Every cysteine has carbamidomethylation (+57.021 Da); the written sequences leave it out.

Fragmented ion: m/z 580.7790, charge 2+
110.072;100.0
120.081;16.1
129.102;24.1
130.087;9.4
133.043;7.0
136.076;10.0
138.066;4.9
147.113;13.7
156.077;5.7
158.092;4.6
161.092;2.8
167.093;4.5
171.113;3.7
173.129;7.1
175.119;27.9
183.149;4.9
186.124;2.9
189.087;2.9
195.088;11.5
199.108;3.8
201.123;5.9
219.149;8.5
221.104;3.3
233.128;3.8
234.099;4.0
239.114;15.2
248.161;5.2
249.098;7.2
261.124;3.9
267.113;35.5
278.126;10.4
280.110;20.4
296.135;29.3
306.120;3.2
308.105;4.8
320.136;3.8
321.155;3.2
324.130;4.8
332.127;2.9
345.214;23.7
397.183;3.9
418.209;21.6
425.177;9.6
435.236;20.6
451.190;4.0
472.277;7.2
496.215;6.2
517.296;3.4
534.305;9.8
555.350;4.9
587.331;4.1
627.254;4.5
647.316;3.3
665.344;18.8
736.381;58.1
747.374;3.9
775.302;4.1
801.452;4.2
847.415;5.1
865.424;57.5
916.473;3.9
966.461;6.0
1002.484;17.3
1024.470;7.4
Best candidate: TGHEAMVPYR, probability 99%
Chemical formula: C50H77N15O15S
Error: -0.8 ppm
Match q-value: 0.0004
Peaks accounted for: 110.07 [H immonium], 136.08 [Y immonium], 158.09 [y1-NH3], 167.09 [internal-GH-CO], 175.12 [y1], 195.09 [internal-GH], 233.13 [internal-PY-CO], 261.12 [internal-PY], 278.13 [b3-H2O], 296.14 [b3], 306.12 [internal-GHE-H2O], 321.16 [y2-NH3], 324.13 [internal-GHE], 332.13 [internal-EAM], 397.18 [a4], 418.21 [y3-NH3], 425.18 [b4], 435.24 [y3], 496.22 [b5], 534.31 [y4], 627.25 [b6], 665.34 [y5], 736.38 [y6], 847.42 [y7-H2O], 865.42 [y7], 1002.48 [y8]

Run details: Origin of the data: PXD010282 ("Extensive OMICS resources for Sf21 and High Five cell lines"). The study's record names Spodoptera frugiperda and Trichoplusia ni. Protease for the digest: trypsin. Processing: isotope clusters collapsed and converted to charge 1; other peaks left as measured.